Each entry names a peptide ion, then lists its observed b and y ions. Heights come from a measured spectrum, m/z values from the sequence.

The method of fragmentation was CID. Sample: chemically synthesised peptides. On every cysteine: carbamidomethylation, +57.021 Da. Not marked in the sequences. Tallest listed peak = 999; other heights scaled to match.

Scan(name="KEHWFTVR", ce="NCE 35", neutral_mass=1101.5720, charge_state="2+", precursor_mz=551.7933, peak_list=[(175.119, 170, "y1"), (258.145, 83, "b2"), (274.187, 29, "y2"), (291.145, 4, "b4^2"), (375.235, 130, "y3"), (395.204, 102, "b3"), (415.203, 17, "b6^2"), (423.224, 999, "y6^2"), (487.746, 619, "y7^2"), (522.303, 413, "y4"), (581.283, 103, "b4"), (708.383, 773, "y5"), (728.352, 47, "b5"), (829.399, 27, "b6"), (845.442, 530, "y6"), (928.468, 171, "b7"), (974.484, 459, "y7")])

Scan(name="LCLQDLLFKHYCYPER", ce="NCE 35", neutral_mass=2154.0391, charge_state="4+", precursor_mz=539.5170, peak_list=[(175.119, 26, "y1"), (201.111, 10, "y3^2"), (274.122, 134, "b2"), (304.162, 4, "y2"), (342.148, 9, "y7^3"), (387.206, 31, "b3"), (401.214, 94, "y3"), (433.869, 32, "y9^3"), (444.189, 67, "y6^2"), (471.564, 65, "y10^3"), (512.719, 85, "y7^2"), (515.265, 17, "b4"), (531.263, 70, "b12^3"), (547.601, 10, "y12^3"), (564.278, 86, "y4"), (566.315, 9, "b9^2"), (576.766, 70, "y8^2"), (585.618, 50, "b13^3"), (590.287, 113, "y13^3"), (617.969, 12, "b14^3"), (630.292, 186, "b5"), (634.845, 48, "b10^2"), (650.301, 260, "y9^2"), (660.983, 76, "b15^3"), (681.326, 999, "y15^3"), (706.843, 227, "y10^2"), (716.376, 24, "b11^2"), (724.308, 35, "y5"), (743.376, 49, "b6"), (763.385, 51, "y11^2"), (796.392, 15, "b12^2"), (820.898, 167, "y12^2"), (856.460, 17, "b7"), (877.923, 16, "b13^2"), (884.927, 44, "y13^2"), (887.372, 20, "y6"), (926.450, 1, "b14^2"), (1003.528, 2, "b8"), (1024.431, 18, "y7"), (1131.623, 1, "b9"), (1152.526, 1, "y8")])

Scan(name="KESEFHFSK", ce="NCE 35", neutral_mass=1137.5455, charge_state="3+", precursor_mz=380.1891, peak_list=[(147.113, 49, "y1"), (173.092, 1, "b3^2"), (191.110, 1, "y3^2"), (234.145, 66, "y2"), (237.613, 3, "b4^2"), (258.145, 27, "b2"), (259.640, 133, "y4^2"), (311.148, 5, "b5^2"), (333.174, 999, "y5^2"), (345.177, 19, "b3"), (379.677, 1, "b6^2"), (381.213, 52, "y3"), (441.211, 194, "y7^2"), (453.211, 39, "b7^2"), (474.219, 135, "b4"), (496.727, 487, "b8^2"), (505.733, 311, "y8^2"), (518.272, 123, "y4"), (621.288, 41, "b5"), (665.341, 45, "y5"), (758.347, 11, "b6"), (794.383, 12, "y6"), (881.415, 4, "y7"), (992.447, 1, "b8")])

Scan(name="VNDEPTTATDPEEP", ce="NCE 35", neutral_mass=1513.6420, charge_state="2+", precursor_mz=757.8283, peak_list=[(245.113, 65, "y2"), (329.146, 136, "b3"), (374.156, 73, "y3"), (458.188, 485, "b4"), (471.209, 811, "y4"), (555.241, 197, "b5"), (586.235, 946, "y5"), (656.289, 999, "b6"), (687.283, 888, "y6"), (828.373, 519, "b8"), (859.368, 49, "y8"), (929.421, 929, "b9"), (960.416, 42, "y9"), (1044.448, 696, "b10"), (1057.468, 588, "y10"), (1141.501, 118, "b11"), (1186.511, 34, "y11"), (1270.543, 189, "b12"), (1301.538, 9, "y12"), (1399.586, 874, "b13")])